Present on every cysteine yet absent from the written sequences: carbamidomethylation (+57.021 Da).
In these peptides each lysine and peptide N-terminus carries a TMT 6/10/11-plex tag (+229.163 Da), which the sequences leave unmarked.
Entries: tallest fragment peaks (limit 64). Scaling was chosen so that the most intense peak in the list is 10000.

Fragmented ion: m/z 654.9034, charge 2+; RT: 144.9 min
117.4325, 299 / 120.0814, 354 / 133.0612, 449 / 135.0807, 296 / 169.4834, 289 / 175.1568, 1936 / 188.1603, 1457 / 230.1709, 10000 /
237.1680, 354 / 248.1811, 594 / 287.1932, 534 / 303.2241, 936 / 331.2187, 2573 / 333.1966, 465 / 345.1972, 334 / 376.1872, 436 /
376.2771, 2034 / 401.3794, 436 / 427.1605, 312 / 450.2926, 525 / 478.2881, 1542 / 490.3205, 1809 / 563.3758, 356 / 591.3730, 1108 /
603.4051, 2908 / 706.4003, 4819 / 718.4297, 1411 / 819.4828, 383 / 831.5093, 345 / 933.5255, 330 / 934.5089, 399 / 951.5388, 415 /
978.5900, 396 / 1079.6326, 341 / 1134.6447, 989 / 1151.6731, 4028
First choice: TFLDINK
Match confidence: firm
PTMs: only the fixed ones
Chemical formula: C55[13C]8H103N11[15N]2O16
Precursor mass error: +5.2 ppm
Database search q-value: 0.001
Neutral mass: 1307.792 Da
Residues the ladder does not order: none
Annotation:
- 376.2771: y1
- 490.3205: y2
- 603.4051: y3
- 718.4297: y4
- 831.5093: y5
- 978.5900: y6
- 331.2187: b1
- 478.2881: b2
- 591.3730: b3
- 706.4003: b4
- 819.4828: b5
- 933.5255: b6
- 303.2241: a1
- 450.2926: a2
- 563.3758: a3
- 376.1872: int. FLD
- 120.0814: F immonium
- 230.1709: cleaved tag

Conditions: Cleavage enzyme: trypsin. The instrument in this experiment was Q Exactive HF.